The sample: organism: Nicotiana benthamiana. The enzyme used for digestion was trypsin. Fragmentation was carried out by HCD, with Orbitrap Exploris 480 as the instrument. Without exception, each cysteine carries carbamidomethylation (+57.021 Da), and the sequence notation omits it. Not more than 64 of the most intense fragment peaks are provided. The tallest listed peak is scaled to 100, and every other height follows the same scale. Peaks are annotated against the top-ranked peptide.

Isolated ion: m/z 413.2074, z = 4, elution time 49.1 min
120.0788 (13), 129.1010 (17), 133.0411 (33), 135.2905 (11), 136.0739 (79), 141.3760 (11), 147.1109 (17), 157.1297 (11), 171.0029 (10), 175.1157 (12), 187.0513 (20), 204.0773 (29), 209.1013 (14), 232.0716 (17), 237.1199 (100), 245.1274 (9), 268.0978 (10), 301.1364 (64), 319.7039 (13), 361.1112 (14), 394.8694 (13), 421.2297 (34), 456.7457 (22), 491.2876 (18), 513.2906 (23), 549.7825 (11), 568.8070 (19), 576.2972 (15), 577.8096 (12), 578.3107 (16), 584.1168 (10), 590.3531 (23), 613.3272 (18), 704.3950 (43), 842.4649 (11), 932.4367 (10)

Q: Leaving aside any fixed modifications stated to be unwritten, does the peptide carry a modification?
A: No modification to report.

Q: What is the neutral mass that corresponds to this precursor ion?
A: Result 1648.800 Da; calc: (m/z − 1.00728) × 4.

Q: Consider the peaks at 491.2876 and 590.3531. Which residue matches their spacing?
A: The gap comes to 99.0655. The residue that fits is valine (V), residue mass 99.0684.

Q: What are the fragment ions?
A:
ion	m/z
y1	147.1109
y4	491.2876
y5	590.3531
y6	704.3950
y7²⁺	421.2297
y8²⁺	456.7457
y9²⁺	513.2906
y10²⁺	577.8096
y11²⁺	613.3272
y1-H2O	129.1010
y10-H2O²⁺	568.8070
a2	237.1199
int CA-CO	204.0773
int AH	209.1013
int CA	232.0716
int CAE	361.1112
imm(C(cam))	133.0411
imm(Y)	136.0739
y10²⁺ isotope	578.3107

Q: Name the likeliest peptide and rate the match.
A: TYCAEIAHNVSTRK
Match probability: 0.99

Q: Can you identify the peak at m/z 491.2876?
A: The signal at m/z 491.2876 corresponds to y4, namely the last 4 residues (STRK), charge 1+.

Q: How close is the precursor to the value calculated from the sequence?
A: Since the calculated m/z is 413.2071, the error works out to +0.8 ppm.

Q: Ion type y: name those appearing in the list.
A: y1, y4, y5, y6, y7, y8, y9, y10 and y11.